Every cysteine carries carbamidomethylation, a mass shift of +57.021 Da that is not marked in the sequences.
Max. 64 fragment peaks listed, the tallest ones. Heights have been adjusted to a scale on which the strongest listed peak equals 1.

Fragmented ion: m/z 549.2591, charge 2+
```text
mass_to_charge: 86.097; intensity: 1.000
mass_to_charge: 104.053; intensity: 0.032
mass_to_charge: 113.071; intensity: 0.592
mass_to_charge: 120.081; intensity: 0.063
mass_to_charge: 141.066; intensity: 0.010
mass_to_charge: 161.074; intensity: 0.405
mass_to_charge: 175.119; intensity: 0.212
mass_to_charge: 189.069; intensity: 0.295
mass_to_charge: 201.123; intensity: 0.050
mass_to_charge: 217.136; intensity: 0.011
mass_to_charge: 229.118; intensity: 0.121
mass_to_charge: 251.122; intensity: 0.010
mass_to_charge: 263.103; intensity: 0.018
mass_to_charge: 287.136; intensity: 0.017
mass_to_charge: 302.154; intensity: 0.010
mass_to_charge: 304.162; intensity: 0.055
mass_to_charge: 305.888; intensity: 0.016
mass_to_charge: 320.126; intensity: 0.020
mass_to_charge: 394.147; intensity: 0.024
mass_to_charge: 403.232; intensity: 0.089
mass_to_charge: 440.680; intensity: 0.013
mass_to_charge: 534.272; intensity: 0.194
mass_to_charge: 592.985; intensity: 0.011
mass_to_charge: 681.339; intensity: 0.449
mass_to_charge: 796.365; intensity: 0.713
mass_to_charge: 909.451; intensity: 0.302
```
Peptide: GMIDFMVER (very strong)
PTMs: none
Elemental formula: C47H76N12O14S2
Calculated mass: 1096.5045 Da
Intensity explained: 86%
Bond coverage: 7 of 8
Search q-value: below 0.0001
Organism: Nitrososphaera viennensis
Measured neutral mass: 1096.504 Da
Order not shown by the fragments: G1-M2
Annotation: imm. L/I = 86.097, y6+ = 796.365, y5+ = 681.339, a2+ = 161.074, y7+ = 909.451, b2+ = 189.069, y1+ = 175.119, y4+ = 534.272, int ID = 229.118, y3+ = 403.232, imm. F = 120.081, y2+ = 304.162, int ID-CO = 201.123, imm. M = 104.053, int DFM = 394.147, int DF = 263.103, y2-NH3+ = 287.136, b3+ = 302.154

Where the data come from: Organism of origin: Nitrososphaera viennensis EN76. Experimental condition: strain: EN76; material: cells; treatment: copper limitation (TETA chelator); time: 13 days; extract: TRIzol protein extract. The peptides come from proteins digested with trypsin. Spectra were acquired on Q Exactive Plus. Processing: isotope clusters collapsed and converted to charge 1; other peaks left as measured.